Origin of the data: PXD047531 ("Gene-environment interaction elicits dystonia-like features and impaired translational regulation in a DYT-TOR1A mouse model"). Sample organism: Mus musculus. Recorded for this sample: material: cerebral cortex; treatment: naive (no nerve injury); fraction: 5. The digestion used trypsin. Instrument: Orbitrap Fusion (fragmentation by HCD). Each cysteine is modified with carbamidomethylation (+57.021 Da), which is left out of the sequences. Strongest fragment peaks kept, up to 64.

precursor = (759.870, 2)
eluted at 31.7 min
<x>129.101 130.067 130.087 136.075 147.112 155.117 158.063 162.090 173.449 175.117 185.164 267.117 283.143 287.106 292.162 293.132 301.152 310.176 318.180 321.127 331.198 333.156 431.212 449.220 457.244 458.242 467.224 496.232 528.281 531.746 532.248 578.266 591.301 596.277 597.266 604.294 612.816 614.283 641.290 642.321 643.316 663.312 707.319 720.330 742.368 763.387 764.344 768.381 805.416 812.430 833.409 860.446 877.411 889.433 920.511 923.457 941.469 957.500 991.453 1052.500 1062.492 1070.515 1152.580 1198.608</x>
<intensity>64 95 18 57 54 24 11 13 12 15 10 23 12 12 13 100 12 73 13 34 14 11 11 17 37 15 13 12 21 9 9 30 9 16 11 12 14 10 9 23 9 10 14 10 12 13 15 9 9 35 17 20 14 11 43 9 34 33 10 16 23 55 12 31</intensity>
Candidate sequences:
- (+26)-MYKEEGLNAFYK (confidence 85%)
Modified residues: an acetaldehyde adduct on the N-terminus
Explained intensity: 65%
Bond coverage: 10 of 11
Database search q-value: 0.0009
Protein: Solute carrier family 25 member 3 (Slc25a3, Q8VEM8)
Location: 202-213
Species: Mus musculus
Observed mass: 1517.725 Da
Order not shown by the fragments: G6-L7
Annotated peaks: a2 at 293.132, a1 at 130.067, y2 at 310.176, y1-H2O at 129.101, immonium Y at 136.075, y9 at 1070.515, y1 at 147.112, y3 at 457.244, y7 at 812.430, b2 at 321.127, y8 at 941.469, y10 at 1198.608, b4 at 578.266, b9 at 1062.492, y5 at 642.321, y4 at 528.281, y1-NH3 at 130.087, b3 at 449.220, y9-H2O at 1052.500, b10-H2O²⁺ at 596.277, b7 at 877.411, b8²⁺ at 496.232, b3-H2O at 431.212, int. NAF at 333.156, b1 at 158.063, b8 at 991.453, b9²⁺ 13C at 532.248, b9²⁺ at 531.746, y8-H2O at 923.457